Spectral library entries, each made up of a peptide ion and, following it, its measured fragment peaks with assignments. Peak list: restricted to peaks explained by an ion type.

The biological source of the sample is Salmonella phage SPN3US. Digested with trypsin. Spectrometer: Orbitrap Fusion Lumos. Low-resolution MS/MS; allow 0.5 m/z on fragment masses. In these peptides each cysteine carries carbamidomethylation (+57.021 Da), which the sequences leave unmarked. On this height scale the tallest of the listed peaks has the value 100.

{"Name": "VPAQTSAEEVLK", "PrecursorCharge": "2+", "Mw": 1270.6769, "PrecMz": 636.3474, "MZ": [147.28,169.28,197.31,260.30,268.29,359.35,396.31,470.31,488.35,529.48,586.90,617.33,627.38,688.38,775.42,876.45,913.36,987.46,1004.46,1075.45,1172.49,1173.48], "height": [20,41,22,17,12,12,9,8,12,7,100,11,9,10,22,40,21,11,22,39,13,10], "ion": ["y1","a2","b2","y2","b3","y3","b4","y4-H2O","y4","y10-H2O^2+","y11^2+","y5","precursor-H2O^2+","y6","y7","y8","b9","y9-NH3","y9","y10","y11","y11 isotope"]}
ID confidence: secure